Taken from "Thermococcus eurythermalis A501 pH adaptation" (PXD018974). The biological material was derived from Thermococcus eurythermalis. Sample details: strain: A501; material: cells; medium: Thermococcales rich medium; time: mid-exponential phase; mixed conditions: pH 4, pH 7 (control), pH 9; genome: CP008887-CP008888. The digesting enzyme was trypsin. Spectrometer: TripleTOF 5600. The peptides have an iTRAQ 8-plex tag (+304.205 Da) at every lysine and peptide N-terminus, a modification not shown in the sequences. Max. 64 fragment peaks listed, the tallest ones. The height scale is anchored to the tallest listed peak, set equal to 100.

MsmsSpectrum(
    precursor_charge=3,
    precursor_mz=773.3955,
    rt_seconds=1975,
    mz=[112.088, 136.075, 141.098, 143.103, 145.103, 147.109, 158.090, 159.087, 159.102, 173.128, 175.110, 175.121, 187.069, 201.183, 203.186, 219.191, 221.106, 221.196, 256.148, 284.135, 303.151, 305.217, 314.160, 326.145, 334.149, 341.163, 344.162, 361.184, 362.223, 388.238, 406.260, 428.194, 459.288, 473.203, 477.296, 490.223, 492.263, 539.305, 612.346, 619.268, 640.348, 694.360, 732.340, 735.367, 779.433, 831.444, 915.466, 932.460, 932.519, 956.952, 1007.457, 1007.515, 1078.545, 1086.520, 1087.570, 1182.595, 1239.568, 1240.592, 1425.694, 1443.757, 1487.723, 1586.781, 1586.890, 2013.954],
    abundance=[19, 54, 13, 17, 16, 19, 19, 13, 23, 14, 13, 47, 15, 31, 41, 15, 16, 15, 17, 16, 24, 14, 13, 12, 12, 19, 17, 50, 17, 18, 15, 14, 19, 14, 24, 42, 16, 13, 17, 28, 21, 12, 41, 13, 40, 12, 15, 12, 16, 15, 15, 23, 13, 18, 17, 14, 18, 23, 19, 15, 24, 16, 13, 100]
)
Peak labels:
175.121  y1
361.184  y3
490.223  y4
619.268  y5
732.340  y6
831.444  y7
932.460  y8
1182.595  y10
1239.568  y11
1425.694  y12
956.952  y16++
406.260  b1
477.296  b2
640.348  b3
612.346  b8++
1487.723  b10
1586.781  b11
158.090  y1-NH3
344.162  y3-NH3
473.203  y4-NH3
915.466  y8-NH3
1078.545  y9-NH3
459.288  b2-H2O
779.433  b4-NH3
735.367  b10-H2O++
187.069  int EG
256.148  int PW-CO
284.135  int PW
341.163  int PWG
428.194  int PWGS
112.088  Imm-R-NH3
136.075  Imm-Y
305.217  tag ion
Peptide call: TAYRPWGSYTVLEEGER
Confidence: high
Theoretical neutral mass: 2317.1646 Da; Precursor mass error: +0.0 ppm; Share of listed intensity explained: 54%; Cleavages seen: 14 of 16; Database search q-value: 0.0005; Source protein: mannose-1-phosphate guanylyltransferase (cpsB, A0A097QU66); Taxon: Thermococcus eurythermalis